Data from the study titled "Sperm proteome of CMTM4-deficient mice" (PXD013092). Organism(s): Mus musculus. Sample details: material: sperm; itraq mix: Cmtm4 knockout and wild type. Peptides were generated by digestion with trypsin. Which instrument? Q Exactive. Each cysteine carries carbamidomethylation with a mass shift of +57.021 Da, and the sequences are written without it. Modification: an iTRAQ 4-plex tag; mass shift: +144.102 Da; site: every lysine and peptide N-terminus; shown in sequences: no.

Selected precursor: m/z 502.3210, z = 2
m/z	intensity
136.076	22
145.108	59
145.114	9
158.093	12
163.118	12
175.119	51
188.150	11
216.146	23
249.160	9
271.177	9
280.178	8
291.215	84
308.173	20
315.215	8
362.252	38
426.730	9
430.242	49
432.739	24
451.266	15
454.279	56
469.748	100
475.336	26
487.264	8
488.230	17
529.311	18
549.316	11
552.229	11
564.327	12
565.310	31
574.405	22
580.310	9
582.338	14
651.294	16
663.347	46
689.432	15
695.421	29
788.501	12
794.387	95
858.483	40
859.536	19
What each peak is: y1 291.22 | y2 362.25 | y3 475.34 | y4 574.41 | y5 689.43 | y6 788.50 | b1 216.15 | b2 315.22 | b3 430.24 | b4 529.31 | b6-H2O 695.42 | a1 188.15 | cleaved tag 145.11
Best hit: AVDVLAK
Chance of being right: 99%
Close rivals: -
PTMs: only the fixed ones
Molecular formula: C40[13C]6H82N10[15N]2O12
Calculated mass: 1002.6317 Da
Precursor error: -4.2 ppm
Intensity explained: 36%
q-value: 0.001
Species: Mus musculus
Neutral mass: 1002.627 Da
Residues whose order the peaks leave open: none